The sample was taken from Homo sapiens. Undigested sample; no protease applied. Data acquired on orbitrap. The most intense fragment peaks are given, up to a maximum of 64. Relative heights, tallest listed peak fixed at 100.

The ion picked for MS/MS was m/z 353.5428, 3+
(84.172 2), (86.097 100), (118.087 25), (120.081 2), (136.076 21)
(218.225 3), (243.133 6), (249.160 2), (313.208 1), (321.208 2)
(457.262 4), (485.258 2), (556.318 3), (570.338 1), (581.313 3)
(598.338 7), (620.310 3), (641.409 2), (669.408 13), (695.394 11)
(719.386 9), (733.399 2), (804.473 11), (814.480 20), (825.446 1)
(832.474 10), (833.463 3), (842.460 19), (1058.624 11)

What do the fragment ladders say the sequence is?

Given a precursor m/z of 353.5428 and a charge of 3+, the neutral mass equals 1057.607 Da.

From the N-terminus, the b series, with one proton (1.007) as its origin:
b2 313.208: +312.201 = a gap consistent with R + R
b4 485.258: +172.050 = a gap that fits D + G (order open)
b5 598.338: +113.080 = L/I
b6 695.394: +97.056 = P
b7 842.460: +147.066 = F
MH+ minus water minus the last b ion: 198.14 = a gap consistent with V + V

These steps get as far as (312.201 Da)(172.050 Da)LPF(198.14 Da), leaving the gaps open. Read L as L or I.

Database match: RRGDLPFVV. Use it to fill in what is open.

RR accounts for the 312.201 gap (calc. 312.202).
GD accounts for the 172.050 gap (calc. 172.048).
VV accounts for the 198.14 gap (calc. 198.137).
Its calculated mass is 1057.603 Da, and the precursor gives 1057.607.

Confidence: 99%
Annotated peaks:
- 86.097: Imm-L/I
- 118.087: y1
- 842.460: b7
- 695.394: b6
- 598.338: b5
- 243.133: b4++
- 457.262: a4
- 581.313: b5-NH3
- 120.081: Imm-F
- 485.258: b4
- 313.208: b2
- 825.446: b7-NH3